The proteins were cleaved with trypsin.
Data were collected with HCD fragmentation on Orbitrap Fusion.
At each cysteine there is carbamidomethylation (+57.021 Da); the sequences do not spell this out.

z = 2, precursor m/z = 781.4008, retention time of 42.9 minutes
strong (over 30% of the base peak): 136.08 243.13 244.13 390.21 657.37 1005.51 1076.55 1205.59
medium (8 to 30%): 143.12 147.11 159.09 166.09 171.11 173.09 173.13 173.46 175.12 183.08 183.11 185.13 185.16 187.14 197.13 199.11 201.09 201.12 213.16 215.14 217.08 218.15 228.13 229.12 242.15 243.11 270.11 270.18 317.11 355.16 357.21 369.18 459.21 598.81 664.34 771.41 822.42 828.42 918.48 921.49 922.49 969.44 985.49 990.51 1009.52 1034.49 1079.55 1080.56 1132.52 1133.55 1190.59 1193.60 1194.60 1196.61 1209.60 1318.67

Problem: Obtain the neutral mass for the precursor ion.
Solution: That works out to 1560.787 Da: (m/z − 1.00728) × 2.

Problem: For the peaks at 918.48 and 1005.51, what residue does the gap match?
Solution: The peaks are 87.03 apart, matching serine (S) with residue mass 87.03.

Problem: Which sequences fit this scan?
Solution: {"SGVLEASFNPAVTNR": "very strong"}

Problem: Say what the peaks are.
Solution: 175.12 -> y1+; 390.21 -> y3+; 657.37 -> y6+; 771.41 -> y7+; 918.48 -> y8+; 1005.51 -> y9+; 1076.55 -> y10+; 1205.59 -> y11+; 1318.67 -> y12+; 244.13 -> b3+; 357.21 -> b4+; 270.18 -> internal GVL